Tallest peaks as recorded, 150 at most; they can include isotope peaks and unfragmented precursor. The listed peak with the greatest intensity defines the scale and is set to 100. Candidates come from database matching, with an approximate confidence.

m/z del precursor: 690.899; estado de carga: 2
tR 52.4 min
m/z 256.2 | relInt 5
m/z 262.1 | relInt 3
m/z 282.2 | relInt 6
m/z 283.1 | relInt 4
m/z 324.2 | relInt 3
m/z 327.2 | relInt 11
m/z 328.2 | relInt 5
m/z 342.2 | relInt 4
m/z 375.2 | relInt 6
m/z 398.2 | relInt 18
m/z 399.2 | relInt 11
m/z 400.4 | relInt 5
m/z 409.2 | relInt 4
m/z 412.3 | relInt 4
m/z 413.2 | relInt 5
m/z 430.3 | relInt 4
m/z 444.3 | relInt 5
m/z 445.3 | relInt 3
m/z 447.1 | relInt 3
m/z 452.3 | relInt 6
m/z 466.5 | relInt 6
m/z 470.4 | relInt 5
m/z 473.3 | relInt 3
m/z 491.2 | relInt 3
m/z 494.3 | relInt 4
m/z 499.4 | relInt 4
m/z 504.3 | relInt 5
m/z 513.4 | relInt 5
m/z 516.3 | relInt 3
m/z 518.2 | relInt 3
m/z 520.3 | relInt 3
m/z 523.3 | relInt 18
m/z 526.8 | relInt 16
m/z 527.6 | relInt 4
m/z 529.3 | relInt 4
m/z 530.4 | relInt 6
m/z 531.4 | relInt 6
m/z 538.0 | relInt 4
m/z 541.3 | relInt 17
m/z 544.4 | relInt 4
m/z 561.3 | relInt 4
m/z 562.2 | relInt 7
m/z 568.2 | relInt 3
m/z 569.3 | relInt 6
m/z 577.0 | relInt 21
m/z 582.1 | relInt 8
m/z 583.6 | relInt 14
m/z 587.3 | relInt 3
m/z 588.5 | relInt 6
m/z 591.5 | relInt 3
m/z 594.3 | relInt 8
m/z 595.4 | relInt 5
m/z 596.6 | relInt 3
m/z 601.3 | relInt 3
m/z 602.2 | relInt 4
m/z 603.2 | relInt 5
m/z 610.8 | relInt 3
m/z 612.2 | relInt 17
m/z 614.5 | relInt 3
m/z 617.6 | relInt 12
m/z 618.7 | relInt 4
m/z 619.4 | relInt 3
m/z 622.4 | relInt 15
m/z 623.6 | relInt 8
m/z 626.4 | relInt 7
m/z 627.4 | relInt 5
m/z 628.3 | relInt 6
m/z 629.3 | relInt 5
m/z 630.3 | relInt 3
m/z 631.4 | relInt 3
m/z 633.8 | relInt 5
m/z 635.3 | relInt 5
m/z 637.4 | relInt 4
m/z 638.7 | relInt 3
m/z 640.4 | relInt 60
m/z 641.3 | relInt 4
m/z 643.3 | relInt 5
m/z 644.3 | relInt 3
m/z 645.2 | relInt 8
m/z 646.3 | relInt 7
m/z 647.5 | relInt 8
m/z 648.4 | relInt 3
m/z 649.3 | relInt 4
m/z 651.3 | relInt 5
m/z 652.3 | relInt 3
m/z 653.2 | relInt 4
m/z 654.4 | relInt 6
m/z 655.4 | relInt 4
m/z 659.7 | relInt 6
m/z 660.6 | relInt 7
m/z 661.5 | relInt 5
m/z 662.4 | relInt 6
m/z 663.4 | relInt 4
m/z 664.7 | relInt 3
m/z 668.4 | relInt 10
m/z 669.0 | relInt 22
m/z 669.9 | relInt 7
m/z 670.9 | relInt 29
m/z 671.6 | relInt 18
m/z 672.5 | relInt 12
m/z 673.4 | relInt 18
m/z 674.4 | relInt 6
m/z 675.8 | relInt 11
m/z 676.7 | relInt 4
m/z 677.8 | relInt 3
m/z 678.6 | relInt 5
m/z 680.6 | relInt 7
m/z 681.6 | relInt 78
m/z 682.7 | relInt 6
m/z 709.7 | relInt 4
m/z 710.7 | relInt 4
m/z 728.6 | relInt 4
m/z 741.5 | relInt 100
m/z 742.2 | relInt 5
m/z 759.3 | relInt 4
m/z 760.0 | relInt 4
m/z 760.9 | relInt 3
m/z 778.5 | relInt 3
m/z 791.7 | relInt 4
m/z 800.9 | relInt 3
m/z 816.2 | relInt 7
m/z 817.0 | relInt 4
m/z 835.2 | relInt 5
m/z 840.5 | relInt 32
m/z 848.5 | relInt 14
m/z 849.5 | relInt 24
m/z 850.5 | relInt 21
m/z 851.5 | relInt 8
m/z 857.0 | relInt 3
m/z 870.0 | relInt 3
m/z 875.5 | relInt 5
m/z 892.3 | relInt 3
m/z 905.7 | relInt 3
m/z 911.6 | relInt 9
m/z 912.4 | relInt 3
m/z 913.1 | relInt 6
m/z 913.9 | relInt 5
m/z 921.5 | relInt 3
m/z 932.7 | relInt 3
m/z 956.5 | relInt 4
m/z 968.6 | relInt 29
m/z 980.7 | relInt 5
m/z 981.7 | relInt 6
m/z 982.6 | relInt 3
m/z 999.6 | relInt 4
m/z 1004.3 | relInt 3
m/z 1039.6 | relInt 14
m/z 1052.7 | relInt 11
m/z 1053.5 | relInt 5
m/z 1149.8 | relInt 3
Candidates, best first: {"EVLAGAVPAEVIGR": "99%"}
Molecular formula: C61H105N17O19 | Calculated mass: 1379.7773 Da | Backbone bonds with an ion: 7 of 13 | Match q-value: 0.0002 | Neutral mass: 1379.783 Da | Residues whose order the peaks leave open: E1-V2, P8-E10, V11-R14
Fragment assignments: 324.2 = b_3-H2O+; 327.2 = y_3-H2O+; 342.2 = b_3+; 413.2 = b_4+; 444.3 = y_4+; 452.3 = b_5-H2O+; 523.3 = b_6-H2O+; 541.3 = b_6+; 577.0 = y_12++; 617.6 = y_13-H2O++; 622.4 = b_7-H2O+; 623.6 = b_7-H2O+ 13C; 640.4 = b_7+; 641.3 = b_7+ 13C; 681.6 = precursor-H2O++; 741.5 = y_7+; 840.5 = y_8+; 911.6 = y_9+; 912.4 = y_9+ 13C; 968.6 = y_10+; 1039.6 = y_11+

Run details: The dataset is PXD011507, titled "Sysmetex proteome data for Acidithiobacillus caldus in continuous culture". The sample was taken from Acidithiobacillus caldus. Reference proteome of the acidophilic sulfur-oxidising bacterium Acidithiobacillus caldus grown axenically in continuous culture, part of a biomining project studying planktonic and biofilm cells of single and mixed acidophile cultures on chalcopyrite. Sample details: strain: DSM 8584; genome: GCF_000175575.2; setting: axenic continuous culture, 38 °C; medium: Mackintosh basal salt medium with 5 mM potassium tetrathionate, pH 2.0. Proteins were proteolysed with trypsin. Data were collected with CID fragmentation on LTQ Orbitrap Elite. Low-resolution MS/MS; allow 0.5 m/z on fragment masses.